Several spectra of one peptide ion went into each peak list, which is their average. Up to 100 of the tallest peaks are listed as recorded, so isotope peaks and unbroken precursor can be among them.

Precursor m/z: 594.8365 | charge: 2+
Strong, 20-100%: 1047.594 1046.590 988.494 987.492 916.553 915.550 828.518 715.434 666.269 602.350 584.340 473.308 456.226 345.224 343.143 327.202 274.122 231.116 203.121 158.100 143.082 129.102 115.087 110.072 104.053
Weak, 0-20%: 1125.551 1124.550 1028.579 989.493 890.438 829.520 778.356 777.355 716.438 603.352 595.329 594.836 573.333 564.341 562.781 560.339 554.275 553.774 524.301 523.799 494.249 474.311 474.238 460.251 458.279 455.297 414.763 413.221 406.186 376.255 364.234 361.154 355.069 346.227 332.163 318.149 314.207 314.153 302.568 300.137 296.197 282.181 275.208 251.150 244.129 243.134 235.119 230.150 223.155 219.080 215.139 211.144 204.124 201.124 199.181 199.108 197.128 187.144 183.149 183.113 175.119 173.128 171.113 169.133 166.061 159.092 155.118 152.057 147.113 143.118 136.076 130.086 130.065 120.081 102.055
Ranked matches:
1. [Carbamyl]-VMSLLEPTKK (firm)
Chemical formula: C52H93N13O16S | Share of listed intensity explained: 62% | Protein: Tryptophan--tRNA ligase (trpS, P00954) | Protein's organism: Escherichia coli | Residues the ladder does not order: none
Peak identities:
Imm-E	102.055
Imm-M	104.053
a1	115.087
y1-H2O	129.102
y1-NH3	130.086
b1	143.082
y1	147.113
internal-PT-CO	171.113
internal-SL-CO	173.128
internal-SL-H2O	183.113
internal-PT	199.108
internal-SL	201.124
internal-LE-CO	215.139
internal-MS	219.080
internal-TK	230.150
internal-LE	243.134
b2	274.122
y2	275.208
internal-SLL-H2O	296.197
internal-MSL-H2O	314.153
internal-SLL	314.207
internal-PTK	327.202
internal-MSL	332.163
b3-H2O	343.143
b3	361.154
y3	376.255
y7(2+)	414.763
y4-H2O	455.297
b4-H2O	456.226
y8(2+)	458.279
y4	473.308
b4	474.238
y4 M+1	474.311
y9(2+)	523.799
y9(2+) M+1	524.301
y5-H2O	584.340
prec(2+)	594.836
prec(2+) M+1	595.329
y5	602.350
y5 M+1	603.352
y6	715.434
y6 M+1	716.438
y7	828.518
y7 M+1	829.520
y8	915.550
y8 M+1	916.553
y9-H2O	1028.579
y9	1046.590
y9 M+1	1047.594

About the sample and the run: Sample origin: Escherichia coli. The data were collected using HCD fragmentation.